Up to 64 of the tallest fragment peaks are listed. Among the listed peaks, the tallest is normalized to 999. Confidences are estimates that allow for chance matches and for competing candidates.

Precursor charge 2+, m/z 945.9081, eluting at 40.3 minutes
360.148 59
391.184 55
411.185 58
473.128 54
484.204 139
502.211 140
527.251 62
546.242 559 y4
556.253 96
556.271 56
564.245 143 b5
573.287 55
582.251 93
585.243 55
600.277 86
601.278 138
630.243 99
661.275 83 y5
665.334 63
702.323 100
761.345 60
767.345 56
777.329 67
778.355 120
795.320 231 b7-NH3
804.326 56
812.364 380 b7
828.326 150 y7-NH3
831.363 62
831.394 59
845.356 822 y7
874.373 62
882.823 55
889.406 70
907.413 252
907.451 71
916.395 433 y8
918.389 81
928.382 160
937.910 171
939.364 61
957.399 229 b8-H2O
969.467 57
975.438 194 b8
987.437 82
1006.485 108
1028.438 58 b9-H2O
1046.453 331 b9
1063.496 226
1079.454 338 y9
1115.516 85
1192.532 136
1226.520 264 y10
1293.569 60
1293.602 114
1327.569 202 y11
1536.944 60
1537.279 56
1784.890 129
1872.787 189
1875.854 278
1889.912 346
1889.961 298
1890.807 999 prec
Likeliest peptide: YGNTQTFYAPSDPC[+57.0215]NR
Est. probability: 0.90
Lower-ranked matches: n/a
Precursor error: +0.7 ppm
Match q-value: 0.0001
Precursor neutral mass: 1889.802 Da
Order not fixed by the main ion series: Y1-Q5, P10-S11, P13-R16

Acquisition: Digestion was done with trypsin. MS/MS acquired on timsTOF Pro.